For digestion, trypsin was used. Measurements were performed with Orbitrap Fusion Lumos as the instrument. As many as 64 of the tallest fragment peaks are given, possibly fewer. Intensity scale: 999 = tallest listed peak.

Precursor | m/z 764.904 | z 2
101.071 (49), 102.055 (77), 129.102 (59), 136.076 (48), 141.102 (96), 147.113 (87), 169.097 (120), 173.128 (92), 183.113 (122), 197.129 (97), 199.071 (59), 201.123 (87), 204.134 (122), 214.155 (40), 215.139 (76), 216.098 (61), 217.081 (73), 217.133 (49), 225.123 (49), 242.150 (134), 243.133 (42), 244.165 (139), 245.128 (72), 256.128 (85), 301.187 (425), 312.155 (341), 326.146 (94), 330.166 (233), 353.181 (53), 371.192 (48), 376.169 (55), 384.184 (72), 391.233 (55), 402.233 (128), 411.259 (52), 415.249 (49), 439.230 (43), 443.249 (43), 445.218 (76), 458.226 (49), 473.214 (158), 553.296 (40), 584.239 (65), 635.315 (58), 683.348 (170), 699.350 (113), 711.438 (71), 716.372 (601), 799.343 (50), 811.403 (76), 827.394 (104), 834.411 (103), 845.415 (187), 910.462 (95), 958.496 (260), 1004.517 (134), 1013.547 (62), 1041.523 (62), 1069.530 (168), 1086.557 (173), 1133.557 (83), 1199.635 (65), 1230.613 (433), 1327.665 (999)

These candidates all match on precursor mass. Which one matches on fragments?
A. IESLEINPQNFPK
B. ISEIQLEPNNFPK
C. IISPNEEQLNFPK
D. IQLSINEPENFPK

Option: B; peptide: ISEIQLEPNNFPK. Matched b and y ions by option: 8 for A, 11 for B, 5 for C and 4 for D.

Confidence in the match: 99%
Assignments:
mz,ion
101.071,Imm-Q
102.055,Imm-E
129.102,y1-H2O
147.113,y1
173.128,a2
183.113,b2-H2O
201.123,b2
244.165,y2
312.155,b3-H2O
326.146,int(PNN)
330.166,b3
353.181,int(EIQ-H2O)
371.192,int(EIQ)
391.233,y3
443.249,b4
458.226,int(SEIQ)
473.214,int(PNNF)
553.296,b5-H2O
699.350,y6-NH3
716.372,y6
827.394,y7-H2O
845.415,y7
958.496,y8
1069.530,y9-NH3
1086.557,y9
1199.635,y10